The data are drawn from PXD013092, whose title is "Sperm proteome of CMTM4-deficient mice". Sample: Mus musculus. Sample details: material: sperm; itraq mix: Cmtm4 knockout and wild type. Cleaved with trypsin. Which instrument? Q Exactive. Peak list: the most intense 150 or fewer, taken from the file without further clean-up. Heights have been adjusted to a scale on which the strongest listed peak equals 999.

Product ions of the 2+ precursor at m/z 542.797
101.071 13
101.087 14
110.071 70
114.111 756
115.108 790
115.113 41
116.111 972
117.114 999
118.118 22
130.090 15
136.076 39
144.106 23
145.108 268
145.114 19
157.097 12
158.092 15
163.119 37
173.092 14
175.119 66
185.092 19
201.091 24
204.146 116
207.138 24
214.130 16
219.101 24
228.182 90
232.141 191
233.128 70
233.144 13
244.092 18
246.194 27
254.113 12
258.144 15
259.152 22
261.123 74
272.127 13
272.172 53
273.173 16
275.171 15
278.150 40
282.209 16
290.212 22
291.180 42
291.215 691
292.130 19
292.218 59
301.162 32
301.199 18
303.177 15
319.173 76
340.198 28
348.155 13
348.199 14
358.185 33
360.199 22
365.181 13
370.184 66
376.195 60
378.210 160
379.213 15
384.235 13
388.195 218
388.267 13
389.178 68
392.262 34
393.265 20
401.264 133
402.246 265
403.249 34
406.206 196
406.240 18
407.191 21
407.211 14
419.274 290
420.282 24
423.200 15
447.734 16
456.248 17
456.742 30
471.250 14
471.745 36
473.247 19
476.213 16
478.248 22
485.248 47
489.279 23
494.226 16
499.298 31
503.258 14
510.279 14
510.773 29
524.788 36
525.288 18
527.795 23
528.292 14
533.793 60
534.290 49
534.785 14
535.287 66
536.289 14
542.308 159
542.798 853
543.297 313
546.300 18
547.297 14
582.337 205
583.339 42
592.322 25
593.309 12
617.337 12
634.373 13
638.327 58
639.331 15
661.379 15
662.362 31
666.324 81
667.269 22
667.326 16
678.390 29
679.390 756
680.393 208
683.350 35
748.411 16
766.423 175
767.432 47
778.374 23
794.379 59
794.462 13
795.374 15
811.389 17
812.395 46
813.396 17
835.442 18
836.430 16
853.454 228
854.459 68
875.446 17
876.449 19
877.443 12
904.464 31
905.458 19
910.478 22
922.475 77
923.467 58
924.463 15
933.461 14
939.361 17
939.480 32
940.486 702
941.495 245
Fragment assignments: 291.215 [y1] | 419.274 [y2] | 582.337 [y3] | 679.390 [y4] | 340.198 [y4^2+] | 766.423 [y5] | 853.454 [y6] | 232.141 [b1] | 319.173 [b2] | 406.206 [b3] | 503.258 [b4] | 666.324 [b5] | 794.379 [b6] | 401.264 [y2-H2O] | 402.246 [y2-NH3] | 661.379 [y4-H2O] | 662.362 [y4-NH3] | 748.411 [y5-H2O] | 835.442 [y6-H2O] | 836.430 [y6-NH3] | 301.162 [b2-H2O] | 388.195 [b3-H2O] | 485.248 [b4-H2O] | 204.146 [a1] | 291.180 [a2] | 378.210 [a3] | 638.327 [a5] | 533.793 [precursor-H2O^2+] | 542.798 [precursor^2+] | 157.097 [int. SP-CO] | 185.092 [int. SP] | 233.128 [int. PY-CO] | 261.123 [int. PY] | 292.130 [int. YQ] | 348.155 [int. SPY] | 476.213 [int. SPYQ] | 101.071 [immonium Q] | 136.076 [immonium Y] | 145.108 [cleaved tag] | 114.111 [reporter] | 115.108 [reporter] | 115.113 [reporter] | 116.111 [reporter] | 117.114 [reporter] | 118.118 [reporter isotope] | 233.144 [b1 isotope] | 292.218 [y1 isotope] | 379.213 [a3 isotope] | 403.249 [y2-NH3 isotope] | 407.211 [b3 isotope] | 534.290 [precursor-H2O^2+ isotope] | 543.297 [precursor^2+ isotope] | 583.339 [y3 isotope] | 639.331 [a5 isotope] | 667.326 [b5 isotope] | 680.393 [y4 isotope] | 767.432 [y5 isotope] | 854.459 [y6 isotope]
Putative peptide: (itraq4)-SSSPYQK(itraq4) (confident, 99%)
Calculated mass: 1083.5804 Da | Intensity explained: 75% | From protein: Actin-like 11 (Actl11, Q9D5V1) | Organism: Mus musculus | Residues the ladder does not order: none